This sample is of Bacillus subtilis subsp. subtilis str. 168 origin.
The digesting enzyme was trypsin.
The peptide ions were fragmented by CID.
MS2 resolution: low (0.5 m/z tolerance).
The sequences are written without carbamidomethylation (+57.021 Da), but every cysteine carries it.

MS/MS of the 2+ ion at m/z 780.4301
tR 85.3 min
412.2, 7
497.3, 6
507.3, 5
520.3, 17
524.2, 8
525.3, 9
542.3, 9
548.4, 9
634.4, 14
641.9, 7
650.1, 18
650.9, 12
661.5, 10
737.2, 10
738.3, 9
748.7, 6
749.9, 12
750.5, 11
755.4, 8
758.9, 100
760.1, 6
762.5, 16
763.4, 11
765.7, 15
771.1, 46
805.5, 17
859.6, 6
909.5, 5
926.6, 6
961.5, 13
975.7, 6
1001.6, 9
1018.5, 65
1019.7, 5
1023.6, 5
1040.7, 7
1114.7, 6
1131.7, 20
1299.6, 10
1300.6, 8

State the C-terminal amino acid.
Residue: lysine (K).

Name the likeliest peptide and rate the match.
SGGNLLGGVK[Carbamyl]NPYLK (very likely)

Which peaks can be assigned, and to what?
| m/z | ion |
|---|---|
| 412.2 | b5-NH3 |
| 520.3 | y4 |
| 524.2 | b6-H2O |
| 525.3 | b6-NH3 |
| 542.3 | b6 |
| 634.4 | y5 |
| 755.4 | b9 |
| 771.1 | precursor-H2O++ |
| 805.5 | y6 |
| 909.5 | b10-NH3 |
| 926.6 | b10 |
| 961.5 | y8 |
| 1001.6 | y9-NH3 |
| 1018.5 | y9 |
| 1019.7 | y9 M+1 |
| 1023.6 | b11-NH3 |
| 1040.7 | b11 |
| 1114.7 | y10-NH3 |
| 1131.7 | y10 |

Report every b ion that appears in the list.
b6, b9, b10 and b11.

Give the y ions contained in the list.
y4, y5, y6, y8, y9 and y10.

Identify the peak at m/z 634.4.
It is y5 at m/z 634.4: the last 5 residues (NPYLK), charge 1+.